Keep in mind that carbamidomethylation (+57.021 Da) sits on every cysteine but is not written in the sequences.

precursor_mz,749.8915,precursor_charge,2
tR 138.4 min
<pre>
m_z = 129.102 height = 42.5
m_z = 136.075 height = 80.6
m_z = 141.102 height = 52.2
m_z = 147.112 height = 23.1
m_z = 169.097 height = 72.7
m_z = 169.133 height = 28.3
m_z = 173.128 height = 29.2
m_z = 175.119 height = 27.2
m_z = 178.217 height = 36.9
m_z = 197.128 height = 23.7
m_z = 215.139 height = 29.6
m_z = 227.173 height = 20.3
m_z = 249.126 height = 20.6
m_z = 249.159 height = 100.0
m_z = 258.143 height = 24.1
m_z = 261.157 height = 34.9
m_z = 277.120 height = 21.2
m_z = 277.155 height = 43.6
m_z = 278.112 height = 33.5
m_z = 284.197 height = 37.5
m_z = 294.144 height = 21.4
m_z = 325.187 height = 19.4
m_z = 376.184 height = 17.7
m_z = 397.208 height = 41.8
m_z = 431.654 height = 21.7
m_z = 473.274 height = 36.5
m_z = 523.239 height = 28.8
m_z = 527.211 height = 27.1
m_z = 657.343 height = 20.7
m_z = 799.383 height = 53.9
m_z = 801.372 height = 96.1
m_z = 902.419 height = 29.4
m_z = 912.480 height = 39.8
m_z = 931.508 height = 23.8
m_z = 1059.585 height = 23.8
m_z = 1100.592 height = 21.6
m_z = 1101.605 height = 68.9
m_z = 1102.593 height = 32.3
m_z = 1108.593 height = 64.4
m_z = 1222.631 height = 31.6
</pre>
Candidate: IYNPVIYIMMNK (prob. 0.99)
Elemental formula: C70H111N15O17S2 | Share of listed intensity explained: 39% | Cleavages seen: 7 of 11 | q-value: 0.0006 | Taxon: Homo sapiens | Observed mass: 1497.768 Da | Residues whose order the peaks leave open: I1-Y2, P4-V5, Y7-I8
Ions assigned:
249.159 → a(2)
136.075 → Y immonium
1108.593 → y(9)
799.383 → y(6)
277.155 → b(2)
129.102 → y(1)-H2O
912.480 → y(7)
473.274 → int. PVIY
261.157 → y(2)
1222.631 → y(10)
523.239 → y(4)
147.112 → y(1)

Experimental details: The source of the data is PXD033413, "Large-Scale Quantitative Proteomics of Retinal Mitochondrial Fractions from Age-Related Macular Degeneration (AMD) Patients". The sample material stems from Homo sapiens. Sample conditions: material: retinal pigment epithelium, organelle-enriched fraction; clinical group: no AMD (Minnesota Grading System stage 1). Cleavage enzyme: trypsin. Measured on Orbitrap Fusion Lumos.